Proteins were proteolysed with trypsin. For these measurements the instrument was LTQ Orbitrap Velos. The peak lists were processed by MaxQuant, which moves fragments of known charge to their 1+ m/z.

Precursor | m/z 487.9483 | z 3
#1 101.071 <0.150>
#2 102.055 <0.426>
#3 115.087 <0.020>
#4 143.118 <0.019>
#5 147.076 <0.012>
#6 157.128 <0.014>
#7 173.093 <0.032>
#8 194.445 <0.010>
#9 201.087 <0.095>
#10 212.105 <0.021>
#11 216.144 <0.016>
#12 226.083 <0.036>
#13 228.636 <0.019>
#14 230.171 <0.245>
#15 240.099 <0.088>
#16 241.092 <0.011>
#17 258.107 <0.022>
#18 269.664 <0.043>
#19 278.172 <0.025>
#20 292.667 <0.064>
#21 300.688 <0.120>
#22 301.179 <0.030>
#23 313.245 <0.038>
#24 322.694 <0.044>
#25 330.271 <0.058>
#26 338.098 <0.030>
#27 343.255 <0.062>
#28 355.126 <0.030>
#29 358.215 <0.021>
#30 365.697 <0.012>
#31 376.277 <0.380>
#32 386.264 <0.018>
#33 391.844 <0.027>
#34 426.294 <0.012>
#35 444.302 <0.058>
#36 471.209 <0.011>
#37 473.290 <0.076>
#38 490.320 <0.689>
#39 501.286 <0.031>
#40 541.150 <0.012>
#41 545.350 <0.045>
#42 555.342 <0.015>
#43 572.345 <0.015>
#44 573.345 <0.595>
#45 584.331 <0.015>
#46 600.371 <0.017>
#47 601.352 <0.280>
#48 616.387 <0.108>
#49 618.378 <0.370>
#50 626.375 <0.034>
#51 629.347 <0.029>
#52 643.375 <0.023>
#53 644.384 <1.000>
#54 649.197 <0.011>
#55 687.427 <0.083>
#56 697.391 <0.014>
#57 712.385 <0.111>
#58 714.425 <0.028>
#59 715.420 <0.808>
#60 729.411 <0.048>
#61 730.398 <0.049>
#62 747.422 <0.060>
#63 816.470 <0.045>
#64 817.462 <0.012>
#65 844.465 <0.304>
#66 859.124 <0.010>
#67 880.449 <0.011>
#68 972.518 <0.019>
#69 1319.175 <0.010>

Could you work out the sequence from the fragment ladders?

A precursor at m/z 487.9483 with charge 3+ means a neutral mass of 1460.823 Da.

With water plus a proton (19.018) as the starting point, the y ladder from the C-terminus reads:
y1 376.277: +357.259 = K(+229.16)
y2 490.320: +114.043 = N
y3 618.378: +128.058 = Q
y4 747.422: +129.044 = E
How far from the last y ion to MH+? 714.41 = an unread stretch

Reading the b ions from the N-terminus, with a proton (1.007) as the start:
b1 343.255: +342.248 = L/I with the terminal +229.16
b2 444.302: +101.047 = T
b3 573.345: +129.043 = E
b4 644.384: +71.039 = A
b5 715.420: +71.036 = A
b6 844.465: +129.045 = E
b7 972.518: +128.053 = Q
MH+ minus water minus the last b ion: 471.30 = a gap that may be K(+229.16) + N (this step gives no order)

The peptide matched here is (tmt)-LTEAAEQNK(tmt); its mass is calculated as 1460.824 Da. These steps cannot tell L from I.

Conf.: confident, 99%
Marked peaks: 101.071 = immonium Q; 102.055 = immonium E; 173.093 = int(EA-CO); 201.087 = int(EA); 230.171 = intact tag; 240.099 = int(EQ-H2O); 258.107 = int(EQ); 301.179 = y3-NH3++; 343.255 = b1; 365.697 = y4-NH3++; 376.277 = y1; 426.294 = b2-H2O; 444.302 = b2; 473.290 = y2-NH3; 490.320 = y2; 545.350 = a3; 573.345 = b3; 600.371 = y3-H2O; 601.352 = y3-NH3; 616.387 = a4; 618.378 = y3; 626.375 = b4-H2O; 644.384 = b4; 687.427 = a5; 715.420 = b5; 729.411 = y4-H2O; 730.398 = y4-NH3; 747.422 = y4; 816.470 = a6; 844.465 = b6; 972.518 = b7